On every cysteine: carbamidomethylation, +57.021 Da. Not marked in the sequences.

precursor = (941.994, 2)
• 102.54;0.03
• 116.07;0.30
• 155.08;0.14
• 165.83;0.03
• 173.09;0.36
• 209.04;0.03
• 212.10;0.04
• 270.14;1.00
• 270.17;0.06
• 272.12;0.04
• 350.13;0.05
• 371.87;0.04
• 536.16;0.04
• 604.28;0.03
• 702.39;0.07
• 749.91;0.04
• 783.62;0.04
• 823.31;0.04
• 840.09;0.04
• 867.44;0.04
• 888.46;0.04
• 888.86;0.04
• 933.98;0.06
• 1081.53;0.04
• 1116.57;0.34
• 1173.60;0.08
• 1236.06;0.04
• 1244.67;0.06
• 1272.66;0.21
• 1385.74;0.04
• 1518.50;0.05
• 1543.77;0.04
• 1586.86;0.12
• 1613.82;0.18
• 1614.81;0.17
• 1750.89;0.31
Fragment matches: y1 +P = 116.07; y2 +G = 173.09; y3 +P = 270.14; b6 = 702.39; b7 +W = 888.46; b9 +ID = 1116.57; b10 +G = 1173.60; b11 +V = 1272.66; b12 +L = 1385.74; b14 +NN = 1613.82; y2-H2O = 155.08; b16-NH3 = 1750.89; a11 = 1244.67; internal-NP = 212.10; internal-DGV = 272.12
ID: VALFRDWIDGVLNNPGP
How sure: 0.99
Molecular formula: C87H131N23O24; Explained intensity: 75%; Bond coverage: 9 of 16; Protein match: Azurocidin (AZU1, P20160); Position in protein: 232-248; Termini: one end was not made by the enzyme; Residues the ladder does not order: V1-D6, I8-D9

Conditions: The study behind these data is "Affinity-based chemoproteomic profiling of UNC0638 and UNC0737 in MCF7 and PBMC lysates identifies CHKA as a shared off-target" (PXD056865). The sample material stems from Homo sapiens. Recorded for this sample: strain: peripheral blood mononuclear cells; material: whole cell lysate; extract: affinity pull-down on immobilised UNC0965 (biotinylated UNC0638). The digesting enzyme was trypsin. MS/MS acquired on Q Exactive. Note that fragments of known charge are reported as if singly charged.